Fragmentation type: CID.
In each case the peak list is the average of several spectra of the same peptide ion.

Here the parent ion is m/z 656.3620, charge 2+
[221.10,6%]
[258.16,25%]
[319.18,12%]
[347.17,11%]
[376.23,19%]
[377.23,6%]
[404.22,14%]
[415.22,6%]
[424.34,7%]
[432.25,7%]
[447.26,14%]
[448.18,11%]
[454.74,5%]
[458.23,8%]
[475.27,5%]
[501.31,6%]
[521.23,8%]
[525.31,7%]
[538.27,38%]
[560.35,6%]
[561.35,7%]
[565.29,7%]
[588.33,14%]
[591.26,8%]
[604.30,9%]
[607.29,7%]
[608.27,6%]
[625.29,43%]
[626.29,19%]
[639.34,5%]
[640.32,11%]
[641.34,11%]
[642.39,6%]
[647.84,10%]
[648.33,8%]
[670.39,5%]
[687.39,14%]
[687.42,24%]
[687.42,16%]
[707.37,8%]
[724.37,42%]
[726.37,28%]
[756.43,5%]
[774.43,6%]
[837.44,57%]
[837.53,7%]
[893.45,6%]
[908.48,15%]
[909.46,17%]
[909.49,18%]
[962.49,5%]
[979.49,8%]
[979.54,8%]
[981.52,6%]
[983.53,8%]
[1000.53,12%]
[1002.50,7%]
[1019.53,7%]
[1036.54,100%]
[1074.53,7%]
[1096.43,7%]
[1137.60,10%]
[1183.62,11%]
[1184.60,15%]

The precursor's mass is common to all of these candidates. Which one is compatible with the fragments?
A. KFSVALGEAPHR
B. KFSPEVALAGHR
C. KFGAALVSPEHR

C (KFGAALVSPEHR). b and y ion matches: 5 for A, 5 for B and 16 for C.

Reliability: 99%
Fragment matches: 538.27 (y4) | 625.29 (y5) | 724.37 (y6) | 837.44 (y7) | 908.48 (y8) | 454.74 (y8^2) | 979.54 (y9) | 1036.54 (y10) | 1183.62 (y11) | 404.22 (b4) | 475.27 (b5) | 588.33 (b6) | 687.42 (b7) | 774.43 (b8) | 1000.53 (b10) | 1137.60 (b11) | 521.23 (y4-NH3) | 607.29 (y5-H2O) | 608.27 (y5-NH3) | 962.49 (y9-NH3) | 1019.53 (y10-NH3) | 258.16 (b2-H2O) | 458.23 (b5-NH3) | 670.39 (b7-NH3) | 756.43 (b8-H2O) | 983.53 (b10-NH3) | 376.23 (a4) | 447.26 (a5) | 560.35 (a6) | 647.84 (p-NH3^2) | 347.17 (int. FGAA) | 626.29 (y5 13C) | 1184.60 (y11 13C)